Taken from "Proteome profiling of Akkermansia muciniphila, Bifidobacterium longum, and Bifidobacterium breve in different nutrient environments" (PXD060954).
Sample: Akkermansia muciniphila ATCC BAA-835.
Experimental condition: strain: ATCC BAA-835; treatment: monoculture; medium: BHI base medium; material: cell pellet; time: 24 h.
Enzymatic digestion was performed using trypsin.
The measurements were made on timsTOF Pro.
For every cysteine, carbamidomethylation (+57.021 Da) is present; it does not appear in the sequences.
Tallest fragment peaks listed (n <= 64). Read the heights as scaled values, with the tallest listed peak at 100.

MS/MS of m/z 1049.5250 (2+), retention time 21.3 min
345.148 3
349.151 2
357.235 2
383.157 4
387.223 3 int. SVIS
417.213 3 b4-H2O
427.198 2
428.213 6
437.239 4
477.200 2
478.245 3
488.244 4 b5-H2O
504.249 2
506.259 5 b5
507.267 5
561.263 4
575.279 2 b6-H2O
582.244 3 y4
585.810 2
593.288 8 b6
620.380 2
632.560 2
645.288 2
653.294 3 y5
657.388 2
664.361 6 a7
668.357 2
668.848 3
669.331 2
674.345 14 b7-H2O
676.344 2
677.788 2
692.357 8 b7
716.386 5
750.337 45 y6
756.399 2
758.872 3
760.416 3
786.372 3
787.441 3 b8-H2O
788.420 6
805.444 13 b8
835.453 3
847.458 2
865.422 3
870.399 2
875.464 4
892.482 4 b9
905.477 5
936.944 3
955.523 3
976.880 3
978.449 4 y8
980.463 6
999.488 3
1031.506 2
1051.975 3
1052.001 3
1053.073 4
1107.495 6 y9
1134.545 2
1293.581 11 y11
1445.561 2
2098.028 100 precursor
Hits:
- YLSAASVISVEDIPAEDYR, probability 90%
Mods: none
Calculated mass: 2097.0266 Da
Precursor error: +4.2 ppm
Share of listed intensity explained: 64%
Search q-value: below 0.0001
Protein match: Transcription termination factor Rho (rho, B2UR37)
Protein positions: 169-187
Residues whose order the peaks leave open: Y1-A5, D12-I13, E16-R19